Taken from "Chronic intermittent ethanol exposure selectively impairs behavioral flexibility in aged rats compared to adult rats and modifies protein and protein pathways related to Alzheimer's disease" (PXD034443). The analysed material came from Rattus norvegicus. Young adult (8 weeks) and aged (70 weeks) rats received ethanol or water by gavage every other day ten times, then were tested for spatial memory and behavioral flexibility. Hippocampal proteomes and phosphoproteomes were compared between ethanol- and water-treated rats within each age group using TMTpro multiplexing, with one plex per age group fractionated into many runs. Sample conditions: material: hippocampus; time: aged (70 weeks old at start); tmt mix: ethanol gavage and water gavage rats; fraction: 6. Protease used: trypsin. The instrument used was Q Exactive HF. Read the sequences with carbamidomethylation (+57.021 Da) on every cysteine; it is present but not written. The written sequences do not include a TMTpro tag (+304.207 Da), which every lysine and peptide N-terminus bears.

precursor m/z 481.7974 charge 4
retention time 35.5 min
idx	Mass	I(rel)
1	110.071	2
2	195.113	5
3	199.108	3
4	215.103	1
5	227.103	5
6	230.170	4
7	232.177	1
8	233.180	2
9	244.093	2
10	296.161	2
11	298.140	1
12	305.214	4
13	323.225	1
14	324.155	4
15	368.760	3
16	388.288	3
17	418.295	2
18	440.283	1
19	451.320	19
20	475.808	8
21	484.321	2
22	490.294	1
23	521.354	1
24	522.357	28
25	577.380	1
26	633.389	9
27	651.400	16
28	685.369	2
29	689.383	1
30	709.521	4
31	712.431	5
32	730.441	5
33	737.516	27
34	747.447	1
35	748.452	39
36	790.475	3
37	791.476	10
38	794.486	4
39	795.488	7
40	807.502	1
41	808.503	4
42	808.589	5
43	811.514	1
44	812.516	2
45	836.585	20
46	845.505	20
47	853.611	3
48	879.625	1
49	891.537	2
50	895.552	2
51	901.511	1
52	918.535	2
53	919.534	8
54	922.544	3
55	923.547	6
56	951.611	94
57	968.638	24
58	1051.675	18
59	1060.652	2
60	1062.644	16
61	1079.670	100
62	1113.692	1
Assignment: KVDQPPEAK (very strong, 99%)
Modifications: only the fixed ones; Molecular formula: C68[13C]21H149N15[15N]6O24; Calculated mass: 1923.1611 Da; Precursor error: -0.3 ppm; Backbone bonds with an ion: 8 of 8; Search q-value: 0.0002; Organism: Rattus norvegicus; Stretches of unproven order: none
Ions assigned: 195.113: internal PP; 199.108: internal PE-CO; 215.103: internal VD; 227.103: internal PE; 244.093: internal DQ; 298.140: internal PEA; 305.214: tag ion; 324.155: internal PPE; 451.320: y1; 522.357: y2; 633.389: y3-H2O; 651.400: y3; 709.521: a1; 730.441: y4-H2O; 737.516: b1; 748.452: y4; 808.589: a2; 836.585: b2; 845.505: y5; 951.611: b3; 1051.675: a4; 1062.644: b4-NH3; 1079.670: b4